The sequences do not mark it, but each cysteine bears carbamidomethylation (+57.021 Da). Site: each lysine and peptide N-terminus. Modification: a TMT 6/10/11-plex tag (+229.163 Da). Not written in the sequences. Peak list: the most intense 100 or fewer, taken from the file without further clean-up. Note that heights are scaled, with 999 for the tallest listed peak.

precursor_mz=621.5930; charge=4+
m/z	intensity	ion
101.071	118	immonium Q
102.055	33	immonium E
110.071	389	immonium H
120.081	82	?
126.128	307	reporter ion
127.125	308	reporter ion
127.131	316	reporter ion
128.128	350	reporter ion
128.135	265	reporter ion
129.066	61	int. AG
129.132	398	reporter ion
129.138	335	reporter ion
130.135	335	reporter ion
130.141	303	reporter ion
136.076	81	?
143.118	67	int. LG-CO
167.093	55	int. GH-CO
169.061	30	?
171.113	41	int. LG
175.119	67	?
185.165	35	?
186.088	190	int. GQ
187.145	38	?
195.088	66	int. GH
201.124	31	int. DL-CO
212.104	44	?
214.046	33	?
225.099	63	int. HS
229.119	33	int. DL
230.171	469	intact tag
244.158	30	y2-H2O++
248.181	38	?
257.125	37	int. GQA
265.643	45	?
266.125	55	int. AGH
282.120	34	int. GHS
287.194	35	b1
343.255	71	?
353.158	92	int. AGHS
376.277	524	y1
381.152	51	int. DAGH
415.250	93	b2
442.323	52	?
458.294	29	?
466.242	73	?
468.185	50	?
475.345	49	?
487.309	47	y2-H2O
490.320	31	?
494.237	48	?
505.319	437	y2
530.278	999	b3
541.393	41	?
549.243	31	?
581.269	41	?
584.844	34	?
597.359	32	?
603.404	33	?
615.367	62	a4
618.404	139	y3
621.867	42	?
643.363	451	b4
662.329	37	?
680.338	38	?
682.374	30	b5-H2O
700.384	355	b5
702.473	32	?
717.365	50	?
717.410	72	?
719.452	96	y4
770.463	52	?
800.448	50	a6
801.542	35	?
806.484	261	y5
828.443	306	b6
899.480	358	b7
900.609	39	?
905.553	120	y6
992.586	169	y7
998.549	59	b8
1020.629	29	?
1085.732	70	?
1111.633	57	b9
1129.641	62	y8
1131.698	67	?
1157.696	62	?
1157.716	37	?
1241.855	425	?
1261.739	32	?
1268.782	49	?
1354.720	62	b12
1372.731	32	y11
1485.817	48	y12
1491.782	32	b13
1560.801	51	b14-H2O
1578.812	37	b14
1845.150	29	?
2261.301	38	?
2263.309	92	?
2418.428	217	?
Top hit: GQDLGQAVLDAGHSVSTLEK (confidence 0.99)
PTMs: only the fixed ones
Theoretical neutral mass: 2482.3433 Da
Error: -0.2 ppm
Bonds covered: 17 of 19
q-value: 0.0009
Source protein: Laminin subunit alpha-5 (LAMA5, O15230)
Protein positions: 2669-2688
Protein's organism: Homo sapiens
Measured neutral mass: 2482.343 Da
Stretches of unproven order: D10-G12

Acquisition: Source organism: Homo sapiens. Conditions of this sample: strain: iPSC line with NKX2-1 GFP and SFTPC tdTomato reporters; material: iPSC-derived alveolar epithelial type 2 cells; genotype: doxycycline-inducible KRAS G12D in AAVS1; extract: whole proteome; tmt mix: doxycycline vs vehicle. enzyme=trypsin. Acquisition was done on Q Exactive HF-X. Fragments with a clear isotope pattern were recalculated as singly charged ions.